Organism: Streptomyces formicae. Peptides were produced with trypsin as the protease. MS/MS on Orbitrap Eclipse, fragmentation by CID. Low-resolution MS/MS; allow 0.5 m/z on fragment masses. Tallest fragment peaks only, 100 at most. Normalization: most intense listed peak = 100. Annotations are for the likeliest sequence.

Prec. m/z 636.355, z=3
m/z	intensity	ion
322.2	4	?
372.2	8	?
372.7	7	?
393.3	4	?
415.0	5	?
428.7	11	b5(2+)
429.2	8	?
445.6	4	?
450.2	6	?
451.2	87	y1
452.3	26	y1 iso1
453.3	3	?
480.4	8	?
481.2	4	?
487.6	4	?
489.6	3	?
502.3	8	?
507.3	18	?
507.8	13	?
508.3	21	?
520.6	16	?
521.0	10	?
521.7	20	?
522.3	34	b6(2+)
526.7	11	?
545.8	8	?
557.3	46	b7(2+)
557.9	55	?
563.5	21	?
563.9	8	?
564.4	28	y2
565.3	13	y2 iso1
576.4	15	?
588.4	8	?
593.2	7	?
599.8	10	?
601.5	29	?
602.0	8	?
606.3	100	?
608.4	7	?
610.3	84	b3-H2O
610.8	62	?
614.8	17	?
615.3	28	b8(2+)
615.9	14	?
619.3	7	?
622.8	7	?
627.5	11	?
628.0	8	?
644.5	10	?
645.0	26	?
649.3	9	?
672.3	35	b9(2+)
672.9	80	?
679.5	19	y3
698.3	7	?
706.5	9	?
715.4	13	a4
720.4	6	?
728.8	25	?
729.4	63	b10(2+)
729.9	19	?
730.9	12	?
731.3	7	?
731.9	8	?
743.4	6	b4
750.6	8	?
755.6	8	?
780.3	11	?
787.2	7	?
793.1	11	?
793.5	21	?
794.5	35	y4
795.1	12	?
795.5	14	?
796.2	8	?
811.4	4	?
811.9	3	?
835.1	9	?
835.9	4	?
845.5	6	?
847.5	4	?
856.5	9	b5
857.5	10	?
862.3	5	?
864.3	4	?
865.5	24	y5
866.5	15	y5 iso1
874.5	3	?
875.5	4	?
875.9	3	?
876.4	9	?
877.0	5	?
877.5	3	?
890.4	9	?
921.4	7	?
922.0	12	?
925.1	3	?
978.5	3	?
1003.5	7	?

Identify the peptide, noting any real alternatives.
(+304.21)-HVSDLWADDLK(+304.21)
Confidence in the match: high, 99%

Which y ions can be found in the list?
y1, y2, y3, y4 and y5.